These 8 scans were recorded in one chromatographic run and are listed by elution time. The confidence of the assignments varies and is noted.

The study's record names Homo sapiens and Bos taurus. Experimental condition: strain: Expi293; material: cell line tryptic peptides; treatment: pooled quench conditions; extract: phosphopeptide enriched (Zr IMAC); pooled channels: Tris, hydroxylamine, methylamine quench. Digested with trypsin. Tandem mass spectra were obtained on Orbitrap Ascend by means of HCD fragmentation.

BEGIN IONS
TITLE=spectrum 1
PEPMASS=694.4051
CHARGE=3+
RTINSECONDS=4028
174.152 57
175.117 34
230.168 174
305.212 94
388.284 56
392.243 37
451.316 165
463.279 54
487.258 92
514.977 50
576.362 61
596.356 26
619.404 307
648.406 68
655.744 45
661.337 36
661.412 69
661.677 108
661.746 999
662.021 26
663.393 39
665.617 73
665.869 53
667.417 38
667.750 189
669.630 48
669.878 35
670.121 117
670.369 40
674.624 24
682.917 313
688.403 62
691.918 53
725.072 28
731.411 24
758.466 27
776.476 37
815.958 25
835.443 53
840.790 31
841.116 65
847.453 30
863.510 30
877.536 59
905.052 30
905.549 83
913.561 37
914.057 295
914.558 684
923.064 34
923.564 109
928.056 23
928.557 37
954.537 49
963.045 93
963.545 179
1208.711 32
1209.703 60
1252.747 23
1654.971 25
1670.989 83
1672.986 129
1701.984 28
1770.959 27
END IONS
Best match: (+304.21)-SALSLSK(+304.21)S(+79.97)PAK(+304.21)
Chance of being right: 99%
Mass error: -8.7 ppm
Peak labels: cleaved tag = 305.212, b1 = 392.243, y1 = 451.316, b2 = 463.279, b3 = 576.362, y3 = 619.404, b7++ = 648.406, prec-H3PO4+++ = 661.746, b4 = 663.393, b8-H3PO4++ = 682.917, prec-H2O+++ = 688.403, b5-H2O = 758.466, b5 = 776.476, b6 = 863.510

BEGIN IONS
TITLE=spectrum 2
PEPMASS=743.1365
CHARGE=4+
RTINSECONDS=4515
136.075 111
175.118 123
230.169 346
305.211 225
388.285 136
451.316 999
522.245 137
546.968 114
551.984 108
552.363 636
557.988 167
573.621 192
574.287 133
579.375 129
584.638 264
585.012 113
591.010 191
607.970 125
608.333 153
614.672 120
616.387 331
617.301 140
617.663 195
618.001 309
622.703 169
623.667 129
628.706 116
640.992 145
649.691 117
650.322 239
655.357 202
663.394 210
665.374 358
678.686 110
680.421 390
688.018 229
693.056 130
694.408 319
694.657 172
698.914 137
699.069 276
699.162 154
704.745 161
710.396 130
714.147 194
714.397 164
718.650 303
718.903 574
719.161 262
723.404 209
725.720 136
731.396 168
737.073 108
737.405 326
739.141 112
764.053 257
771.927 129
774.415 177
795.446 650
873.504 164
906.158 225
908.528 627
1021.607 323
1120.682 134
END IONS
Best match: (+304.21)-RISS(+79.97)K(+304.21)S(+79.97)PGHMVILDQTK(+304.21)
Chance of being right: 50%
Other contenders: (+304.21)-RIS(+79.97)SK(+304.21)S(+79.97)PGHMVILDQTK(+304.21) - 40%
Peak labels for the leading candidate: cleaved tag = 305.211, y1 = 451.316, internal PGHMV = 522.245, y2 = 552.363, b9+++ = 573.621, b10+++ = 617.301, b11+++ = 650.322, y3-NH3 = 663.394, b6-H3PO4++ = 665.374, y3 = 680.421, b12+++ = 688.018, y10-H2O++ = 714.397, prec-H3PO4++++ = 718.650, prec-H3PO4++++ 13C = 718.903, y10++ = 723.404, b14+++ = 764.053, y11++ = 771.927, y4 = 795.446, y5 = 908.528, y6 = 1021.607, y7 = 1120.682

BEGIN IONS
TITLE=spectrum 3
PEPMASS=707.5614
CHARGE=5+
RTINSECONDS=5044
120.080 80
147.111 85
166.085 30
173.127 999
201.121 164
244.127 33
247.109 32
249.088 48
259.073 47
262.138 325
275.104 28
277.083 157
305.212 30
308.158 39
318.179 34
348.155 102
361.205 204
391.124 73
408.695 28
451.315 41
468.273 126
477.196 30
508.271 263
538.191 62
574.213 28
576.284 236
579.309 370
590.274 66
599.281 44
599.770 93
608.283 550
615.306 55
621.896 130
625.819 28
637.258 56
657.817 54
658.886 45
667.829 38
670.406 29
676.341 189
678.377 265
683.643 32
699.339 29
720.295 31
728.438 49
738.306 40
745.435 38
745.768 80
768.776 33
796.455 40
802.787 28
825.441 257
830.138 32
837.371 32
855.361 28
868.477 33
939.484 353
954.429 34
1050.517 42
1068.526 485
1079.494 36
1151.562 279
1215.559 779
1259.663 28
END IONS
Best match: (+304.21)-YM(+15.99)NSDTTS(+79.97)PELREHLAQK(+304.21)PVFLPR
Chance of being right: 50%
Other contenders: (+304.21)-YM(+15.99)NSDT(+79.97)TSPELREHLAQK(+304.21)PVFLPR - 15%; (+304.21)-YM(+15.99)NS(+79.97)DTTSPELREHLAQK(+304.21)PVFLPR - 15%; (+304.21)-YM(+15.99)NSDTT(+79.97)SPELREHLAQK(+304.21)PVFLPR - 5%
From protein: Paired amphipathic helix protein Sin3a (SIN3A, Q96ST3)
Peak labels for the leading candidate: immonium F = 120.080, cleaved tag = 305.212, b1 = 468.273, b2 = 615.306, y6 = 728.438, y16+++ = 745.435, y16+++ 13C = 745.768, b21+++ = 1050.517

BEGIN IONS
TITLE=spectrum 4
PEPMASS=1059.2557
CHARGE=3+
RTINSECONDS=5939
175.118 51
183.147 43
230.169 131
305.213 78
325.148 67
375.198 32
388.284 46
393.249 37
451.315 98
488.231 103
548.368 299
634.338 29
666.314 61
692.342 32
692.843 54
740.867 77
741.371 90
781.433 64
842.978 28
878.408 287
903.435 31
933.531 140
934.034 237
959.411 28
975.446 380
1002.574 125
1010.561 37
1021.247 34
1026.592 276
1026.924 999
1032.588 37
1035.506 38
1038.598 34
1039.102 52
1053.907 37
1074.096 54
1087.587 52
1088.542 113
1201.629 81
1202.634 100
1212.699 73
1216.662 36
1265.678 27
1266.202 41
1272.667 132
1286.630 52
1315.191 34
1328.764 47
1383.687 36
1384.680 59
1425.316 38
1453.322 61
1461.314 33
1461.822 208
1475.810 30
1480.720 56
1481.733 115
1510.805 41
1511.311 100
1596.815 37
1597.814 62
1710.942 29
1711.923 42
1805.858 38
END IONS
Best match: (+304.21)-TFLDK(+304.21)DAQRLS(+79.97)PIPEEVPK(+304.21)
Chance of being right: 90%
Mass error: -1.9 ppm
From protein: Remodeling and spacing factor 1 (RSF1, Q96T23)
Peak labels: cleaved tag = 305.213, y1 = 451.315, y2 = 548.368, b4 = 781.433, b11-H3PO4++ = 933.531, b11-H3PO4++ 13C = 934.034, y6 = 1002.574, prec-H3PO4+++ = 1026.592, b13-H3PO4++ = 1038.598, b13-H3PO4++ 13C = 1039.102, b13++ = 1087.587, y8 = 1212.699, b6 = 1328.764

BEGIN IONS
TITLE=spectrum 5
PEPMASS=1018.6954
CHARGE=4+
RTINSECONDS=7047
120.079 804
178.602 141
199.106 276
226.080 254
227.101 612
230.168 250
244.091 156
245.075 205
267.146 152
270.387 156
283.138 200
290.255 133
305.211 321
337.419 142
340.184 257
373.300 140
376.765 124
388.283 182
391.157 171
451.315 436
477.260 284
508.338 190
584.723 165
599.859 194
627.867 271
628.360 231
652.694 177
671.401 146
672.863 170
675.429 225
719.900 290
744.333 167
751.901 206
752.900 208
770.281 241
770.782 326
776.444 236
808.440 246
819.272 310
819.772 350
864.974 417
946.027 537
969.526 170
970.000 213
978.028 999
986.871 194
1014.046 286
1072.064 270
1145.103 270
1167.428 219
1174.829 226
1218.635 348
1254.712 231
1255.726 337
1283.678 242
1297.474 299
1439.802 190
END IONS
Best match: (+304.21)-GDM(+15.99)S(+79.97)DEDDENEFFDAPEIITM(+15.99)PENLGHK(+304.21)R
Chance of being right: 90%
Mass error: -12.8 ppm
From protein: Oxysterol-binding protein 1 (OSBP, P22059)
Peak labels: immonium F = 120.079, cleaved tag = 305.211, internal PEI = 340.184, internal NEF = 391.157, b2 = 477.260, y8++ = 627.867, y10-CH4SO++ = 719.900, y10++ = 751.901, y11-CH4SO++ = 776.444, y11++ = 808.440, y12++ = 864.974, y14-CH4SO++ = 946.027, y14-NH3++ = 969.526, y14++ = 978.028, b8-H3PO4 = 1167.428, y8 = 1254.712, y8 13C = 1255.726

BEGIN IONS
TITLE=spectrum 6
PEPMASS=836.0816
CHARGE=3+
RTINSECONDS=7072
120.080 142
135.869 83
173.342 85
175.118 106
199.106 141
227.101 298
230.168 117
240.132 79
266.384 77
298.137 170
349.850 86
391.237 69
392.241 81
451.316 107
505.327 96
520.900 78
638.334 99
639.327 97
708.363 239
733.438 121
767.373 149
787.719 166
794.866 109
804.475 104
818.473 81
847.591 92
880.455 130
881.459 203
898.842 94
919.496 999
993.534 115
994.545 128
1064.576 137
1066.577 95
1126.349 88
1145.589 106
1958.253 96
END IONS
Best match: (+304.21)-SILDADPEAQALLEIS(+79.97)GHSR
Chance of being right: 60%
Other contenders: (+304.21)-SILDADPEAQALLEISGHS(+79.97)R - 40%
From protein: MTOR-associated protein MEAK7 (MEAK7, Q6P9B6)
Peak labels for the leading candidate: y1 = 175.118, internal PE-CO = 199.106, internal PE = 227.101, internal PEA = 298.137, b1 = 392.241, b2 = 505.327, y6-H3PO4 = 638.334, b4 = 733.438, y7-H3PO4 = 767.373, b5 = 804.475, y8-H3PO4 = 880.455, b6 = 919.496, y9-H3PO4 = 993.534, y9-H3PO4 13C = 994.545, y10-H3PO4 = 1064.576, b8 = 1145.589

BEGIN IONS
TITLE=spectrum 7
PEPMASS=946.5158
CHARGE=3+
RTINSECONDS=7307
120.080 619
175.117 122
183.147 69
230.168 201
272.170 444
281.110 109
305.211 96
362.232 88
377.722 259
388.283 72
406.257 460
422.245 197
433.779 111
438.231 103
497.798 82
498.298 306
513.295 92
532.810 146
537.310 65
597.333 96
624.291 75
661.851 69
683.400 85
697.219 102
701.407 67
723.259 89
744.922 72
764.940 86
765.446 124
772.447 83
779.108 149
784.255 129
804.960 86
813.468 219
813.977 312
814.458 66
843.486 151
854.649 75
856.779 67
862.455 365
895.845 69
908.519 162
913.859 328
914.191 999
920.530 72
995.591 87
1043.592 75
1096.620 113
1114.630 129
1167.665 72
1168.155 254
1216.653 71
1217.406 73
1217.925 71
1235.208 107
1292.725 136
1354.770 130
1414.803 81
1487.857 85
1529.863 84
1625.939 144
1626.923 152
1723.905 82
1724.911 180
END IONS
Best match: (+304.21)-TPPTAALSAPPPLISTLGGRPVS(+79.97)PR
Chance of being right: 90%
Mass error: -9.9 ppm
Peak labels: y1 = 175.117, y2 = 272.170, cleaved tag = 305.211, b1 = 406.257, internal PPTAA = 438.231, y5-H3PO4 = 537.310, b4-H2O = 683.400, b4 = 701.407, y15-H3PO4++ = 764.940, y15-H3PO4++ 13C = 765.446, b5 = 772.447, y16-H3PO4++ = 813.468, y16-H3PO4++ 13C = 813.977, b6 = 843.486, y16++ = 862.455, prec-H3PO4+++ = 913.859, prec-H3PO4+++ 13C = 914.191, y9-H3PO4 = 920.530, b8 = 1043.592, b9-H2O = 1096.620, b9 = 1114.630, y24-H3PO4++ = 1167.665, y24++ = 1216.653, y16-H3PO4 = 1625.939, y16 = 1723.905

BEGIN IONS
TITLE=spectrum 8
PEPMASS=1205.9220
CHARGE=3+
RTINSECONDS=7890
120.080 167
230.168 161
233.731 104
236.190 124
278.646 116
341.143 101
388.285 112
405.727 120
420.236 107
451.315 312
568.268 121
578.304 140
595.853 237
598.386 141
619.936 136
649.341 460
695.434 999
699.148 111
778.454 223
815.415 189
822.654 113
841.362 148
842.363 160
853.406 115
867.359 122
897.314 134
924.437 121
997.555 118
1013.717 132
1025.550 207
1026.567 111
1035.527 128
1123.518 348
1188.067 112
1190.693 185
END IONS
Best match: (+304.21)-DSAAPS(+79.97)PIPGADNLSADPVVS(+79.97)PPTSIPFK(+304.21)
Chance of being right: 75%
Other contenders: (+304.21)-DSAAPS(+79.97)PIPGADNLS(+79.97)ADPVVSPPTSIPFK(+304.21) - 15%
From protein: FK506-binding protein 15 (FKBP15, Q5T1M5)
Peak labels for the leading candidate: immonium F = 120.080, internal PGAD = 341.143, b1 = 420.236, y1 = 451.315, internal PGADNL = 568.268, b3 = 578.304, y8++ = 595.853, y2 = 598.386, b4 = 649.341, y3 = 695.434, b6-H3PO4 = 815.415, b8-H3PO4 = 1025.550, b8 = 1123.518, y8 = 1190.693